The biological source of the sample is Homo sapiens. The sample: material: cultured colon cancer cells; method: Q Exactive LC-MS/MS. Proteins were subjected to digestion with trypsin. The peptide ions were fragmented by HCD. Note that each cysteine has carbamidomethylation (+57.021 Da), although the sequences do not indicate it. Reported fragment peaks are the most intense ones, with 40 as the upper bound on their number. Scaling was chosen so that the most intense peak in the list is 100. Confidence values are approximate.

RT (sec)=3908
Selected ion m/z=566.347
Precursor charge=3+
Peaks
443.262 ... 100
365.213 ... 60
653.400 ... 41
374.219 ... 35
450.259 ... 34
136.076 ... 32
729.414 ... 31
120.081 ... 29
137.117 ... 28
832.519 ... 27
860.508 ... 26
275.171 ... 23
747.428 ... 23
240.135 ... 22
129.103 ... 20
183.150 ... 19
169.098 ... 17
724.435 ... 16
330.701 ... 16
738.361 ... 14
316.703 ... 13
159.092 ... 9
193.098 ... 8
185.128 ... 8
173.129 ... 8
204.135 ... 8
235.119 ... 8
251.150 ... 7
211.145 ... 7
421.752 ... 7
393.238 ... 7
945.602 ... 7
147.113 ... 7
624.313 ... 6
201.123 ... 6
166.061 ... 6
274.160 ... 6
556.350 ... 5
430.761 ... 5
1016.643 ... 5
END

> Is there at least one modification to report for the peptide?
Modifications to report: none.

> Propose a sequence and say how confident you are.
RVHGPLSLLAPLPAAGK 0.99

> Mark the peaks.
y1-H2O+ = 129.10 | y1+ = 147.11 | internal AP = 169.10 | internal LS-CO = 173.13 | internal PL-CO = 183.15 | internal LA = 185.13 | internal LS = 201.12 | y2+ = 204.14 | internal PL = 211.15 | internal PAA = 240.14 | b5++ = 274.16 | y3+ = 275.17 | b6++ = 330.70 | b7-H2O++ = 365.21 | b7++ = 374.22 | b3+ = 393.24 | b8-H2O++ = 421.75 | b8++ = 430.76 | y5+ = 443.26 | b4+ = 450.26 | y6+ = 556.35 | y7+ = 653.40 | y8+ = 724.44 | b7-H2O+ = 729.41 | b7+ = 747.43 | a8+ = 832.52 | b8+ = 860.51

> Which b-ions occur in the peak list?
b3, b4, b5, b6, b7 and b8.

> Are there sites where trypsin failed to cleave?
The chain stayed uncut after R1, which makes 1.

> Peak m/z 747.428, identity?
The peak at m/z 747.428 is the ion b7+, which here means the first 7 residues (RVHGPLS), charge 1+.